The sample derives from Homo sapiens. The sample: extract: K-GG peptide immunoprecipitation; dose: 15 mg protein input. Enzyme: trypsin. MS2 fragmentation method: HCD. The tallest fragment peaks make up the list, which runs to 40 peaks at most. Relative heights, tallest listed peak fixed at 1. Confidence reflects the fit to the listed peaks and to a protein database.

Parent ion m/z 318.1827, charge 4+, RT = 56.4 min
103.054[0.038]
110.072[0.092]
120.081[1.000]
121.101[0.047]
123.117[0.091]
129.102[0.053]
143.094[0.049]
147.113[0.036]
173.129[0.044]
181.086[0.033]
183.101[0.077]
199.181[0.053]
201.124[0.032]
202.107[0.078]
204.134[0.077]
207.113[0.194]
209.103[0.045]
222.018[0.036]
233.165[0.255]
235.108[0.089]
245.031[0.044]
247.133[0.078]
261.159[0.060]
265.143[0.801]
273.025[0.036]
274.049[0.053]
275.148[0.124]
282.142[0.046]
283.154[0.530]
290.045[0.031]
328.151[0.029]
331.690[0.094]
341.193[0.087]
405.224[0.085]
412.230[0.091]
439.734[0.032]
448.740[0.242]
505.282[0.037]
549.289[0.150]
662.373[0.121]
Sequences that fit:
#1 FILSFLHAHGK - very high
Mods: none
Formula: C62H92N16O13
Bonds covered: 9 of 10
Protein match: Telomerase-binding protein EST1A (SMG6, Q86US8)
Position in protein: 892-902
Neutral mass: 1268.702 Da
Marked peaks:
y1 147.113
y2 204.134
y3 341.193
y4 412.230
y5 549.289
y5++ 275.148
y6 662.373
y6++ 331.690
y7++ 405.224
y8++ 448.740
y9++ 505.282
b2 261.159
y1-H2O 129.102
y8-H2O++ 439.734
a2 233.165
int. LS-CO 173.129
int. LS 201.124
int. SF-CO 207.113
int. HA 209.103
int. SF 235.108
H immonium 110.072
F immonium 120.081